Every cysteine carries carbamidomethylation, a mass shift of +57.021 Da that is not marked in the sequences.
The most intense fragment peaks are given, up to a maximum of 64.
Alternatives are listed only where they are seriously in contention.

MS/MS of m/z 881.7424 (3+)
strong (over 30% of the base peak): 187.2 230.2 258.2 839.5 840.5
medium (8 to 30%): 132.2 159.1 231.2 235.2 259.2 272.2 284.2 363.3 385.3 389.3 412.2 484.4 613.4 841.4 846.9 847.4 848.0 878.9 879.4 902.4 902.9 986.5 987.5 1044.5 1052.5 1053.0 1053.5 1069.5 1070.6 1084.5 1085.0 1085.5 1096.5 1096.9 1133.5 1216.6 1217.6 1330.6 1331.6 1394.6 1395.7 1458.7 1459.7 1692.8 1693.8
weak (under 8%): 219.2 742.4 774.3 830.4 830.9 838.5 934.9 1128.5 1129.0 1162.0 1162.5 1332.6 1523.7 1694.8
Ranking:
* AWMSPADQPHQNFM(+15.99)FPEEVLPR (confidence 0.99)
Modifications: oxidation on M14; Theoretical neutral mass: 2642.2046 Da; Error: +0.3 ppm; Intensity explained: 46%; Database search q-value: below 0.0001; Protein: Photosystem II D2 protein (psbD, Q116J3); Protein's organism: Trichodesmium erythraeum; Neutral mass: 2642.205 Da; Residues whose order the peaks leave open: A1-W2, P5-Q8, H10-Q11, N12-F13, P21-R22
Peak annotations: {"y2": 272.2, "y3": 385.3, "y4": 484.4, "y5": 613.4, "y6": 742.4, "y7": 839.5, "y8": 986.5, "y9": 1133.5, "y11": 1394.6, "y13²⁺": 830.4, "y14²⁺": 879.4, "y18²⁺": 1085.0, "y19²⁺": 1128.5, "b2": 258.2, "b3": 389.3, "b15²⁺": 902.9, "a2": 230.2, "Imm-W": 159.1, "y7 iso1": 840.5, "y8 iso1": 987.5}

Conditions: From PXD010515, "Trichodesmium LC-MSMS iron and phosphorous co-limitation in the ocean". The biological source of the sample is Trichodesmium erythraeum IMS101. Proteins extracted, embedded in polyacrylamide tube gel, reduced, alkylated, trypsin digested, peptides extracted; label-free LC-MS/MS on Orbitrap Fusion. Sample conditions: strain: IMS101. Protease used: trypsin. Instrument of acquisition: Orbitrap Fusion. Fragment m/z values are accurate only to about 0.5.